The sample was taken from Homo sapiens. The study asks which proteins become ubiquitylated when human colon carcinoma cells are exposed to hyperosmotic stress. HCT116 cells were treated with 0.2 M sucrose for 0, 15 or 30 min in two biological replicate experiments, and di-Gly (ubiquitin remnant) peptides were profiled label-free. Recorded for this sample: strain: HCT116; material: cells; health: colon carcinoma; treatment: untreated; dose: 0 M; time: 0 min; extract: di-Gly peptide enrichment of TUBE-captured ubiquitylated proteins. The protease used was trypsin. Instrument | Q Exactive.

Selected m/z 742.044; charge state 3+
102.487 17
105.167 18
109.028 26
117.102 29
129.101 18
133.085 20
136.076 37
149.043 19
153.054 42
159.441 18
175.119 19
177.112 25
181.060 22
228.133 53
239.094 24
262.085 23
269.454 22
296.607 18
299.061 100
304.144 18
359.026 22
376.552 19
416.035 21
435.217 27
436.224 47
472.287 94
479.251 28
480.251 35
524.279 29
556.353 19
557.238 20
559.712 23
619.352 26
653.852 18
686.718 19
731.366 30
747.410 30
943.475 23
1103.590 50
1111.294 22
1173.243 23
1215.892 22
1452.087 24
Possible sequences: {"VQNM(ox)ALYADVGGK(gg)QFPVTR": "very likely, 90%"}
Molecular formula: C97H154N28O30S; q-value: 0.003; Protein: Translocon-associated protein subunit delta (SSR4, P51571); Position in protein: 61-79; Measured neutral mass: 2223.110 Da; Order not shown by the fragments: V1-Q2, N3-V10, G11-K13, P16-T18
What each peak is: 175.119 [y1+ +R] | 472.287 [y4+ +PVT] | 619.352 [y5+ +F] | 747.410 [y6+ +Q] | 1103.590 [y9+ +GGK(gg)] | 228.133 [b2+ +VQ] | 136.076 [immonium Y]